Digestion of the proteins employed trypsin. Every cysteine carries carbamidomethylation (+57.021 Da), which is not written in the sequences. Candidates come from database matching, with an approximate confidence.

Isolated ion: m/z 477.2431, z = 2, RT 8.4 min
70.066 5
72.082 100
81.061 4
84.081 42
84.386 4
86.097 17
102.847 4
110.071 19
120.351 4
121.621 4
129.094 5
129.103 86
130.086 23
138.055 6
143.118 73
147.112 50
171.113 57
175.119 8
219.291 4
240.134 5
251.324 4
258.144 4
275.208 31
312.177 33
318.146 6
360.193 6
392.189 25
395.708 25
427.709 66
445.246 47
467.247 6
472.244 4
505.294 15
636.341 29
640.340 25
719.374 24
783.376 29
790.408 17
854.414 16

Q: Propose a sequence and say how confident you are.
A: VAM(ox)MTEKK [98%]

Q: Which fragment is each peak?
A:
Imm-V	72.082
Imm-K-NH3	84.081
y1-H2O	129.103
y1-NH3	130.086
a2	143.118
y1	147.112
b2	171.113
internal EK-H2O	240.134
internal EK	258.144
y2	275.208
b3	318.146
y6-CH4SO++	360.193
y6++	392.189
y7-CH4SO++	395.708
y7++	427.709
p-CH4SO++	445.246
y4	505.294
y5	636.341
y6-CH4SO	719.374
y6	783.376
y7-CH4SO	790.408
y7	854.414